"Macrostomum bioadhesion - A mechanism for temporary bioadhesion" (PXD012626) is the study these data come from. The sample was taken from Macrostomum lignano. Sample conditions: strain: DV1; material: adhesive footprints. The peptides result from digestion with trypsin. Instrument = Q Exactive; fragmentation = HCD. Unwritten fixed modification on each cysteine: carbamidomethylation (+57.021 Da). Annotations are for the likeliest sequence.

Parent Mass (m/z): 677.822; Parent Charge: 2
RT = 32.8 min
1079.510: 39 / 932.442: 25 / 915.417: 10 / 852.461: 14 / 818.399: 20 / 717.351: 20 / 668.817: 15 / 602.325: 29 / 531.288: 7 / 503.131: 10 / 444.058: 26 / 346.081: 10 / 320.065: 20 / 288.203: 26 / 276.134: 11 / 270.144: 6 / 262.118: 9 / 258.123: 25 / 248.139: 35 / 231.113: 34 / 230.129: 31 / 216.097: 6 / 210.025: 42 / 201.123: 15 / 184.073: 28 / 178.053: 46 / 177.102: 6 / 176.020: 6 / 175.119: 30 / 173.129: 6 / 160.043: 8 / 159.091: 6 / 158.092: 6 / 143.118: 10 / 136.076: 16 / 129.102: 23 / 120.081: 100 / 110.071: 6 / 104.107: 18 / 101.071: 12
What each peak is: 175.119 -> y1 +R, 288.203 -> y2 +I, 531.288 -> y4 +NE, 602.325 -> y5 +A, 717.351 -> y6 +D, 818.399 -> y7 +T, 932.442 -> y8 +N, 1079.510 -> y9 +F, 276.134 -> b2 +QF, 158.092 -> y1-NH3, 915.417 -> y8-NH3, 258.123 -> b2-H2O, 101.071 -> a1, 248.139 -> a2, 668.817 -> precursor-H2O^2, 216.097 -> int NT, 262.118 -> int FN, 120.081 -> immonium F
Candidates, best first:
1) QFFNTDANEIR (almost certain)
Modifications: none | Elemental formula: C59H87N17O20 | Theoretical neutral mass: 1353.6313 Da | Cleavages seen: 8 of 10 | Protein's organism: Macrostomum lignano | Measured neutral mass: 1353.629 Da | Residues the ladder does not order: Q1-F2, N8-E9